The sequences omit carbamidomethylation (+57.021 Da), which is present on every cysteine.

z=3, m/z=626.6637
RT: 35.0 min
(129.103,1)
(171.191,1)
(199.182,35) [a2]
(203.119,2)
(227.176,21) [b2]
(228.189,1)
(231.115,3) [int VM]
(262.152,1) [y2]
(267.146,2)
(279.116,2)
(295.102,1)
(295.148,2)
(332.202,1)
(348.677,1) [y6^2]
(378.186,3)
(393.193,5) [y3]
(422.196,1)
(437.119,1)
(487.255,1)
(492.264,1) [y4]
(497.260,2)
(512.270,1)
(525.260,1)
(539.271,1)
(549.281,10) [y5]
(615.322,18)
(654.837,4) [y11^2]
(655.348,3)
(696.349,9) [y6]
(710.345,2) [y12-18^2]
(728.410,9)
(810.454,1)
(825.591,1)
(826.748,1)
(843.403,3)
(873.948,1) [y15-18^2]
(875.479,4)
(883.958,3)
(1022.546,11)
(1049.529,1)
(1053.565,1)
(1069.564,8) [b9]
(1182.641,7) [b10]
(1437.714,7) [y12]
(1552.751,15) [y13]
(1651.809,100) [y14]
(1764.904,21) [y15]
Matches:
- IIVDEVRDEIFGVMSR (99%)
Modifications: none; Elemental formula: C82H136N22O26S; Precursor error: -1.3 ppm; Matched intensity: 74%; Observed mass: 1876.969 Da; Order taken from the database: V6-E9, S15-R16

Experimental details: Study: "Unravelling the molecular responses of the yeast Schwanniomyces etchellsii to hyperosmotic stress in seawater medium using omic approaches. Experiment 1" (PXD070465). Recorded for this sample: organism: Schwanniomyces etchellsii; strain: CECT 11406; material: yeast cells. Proteolysis was carried out with trypsin. These spectra were measured on TripleTOF 6600+.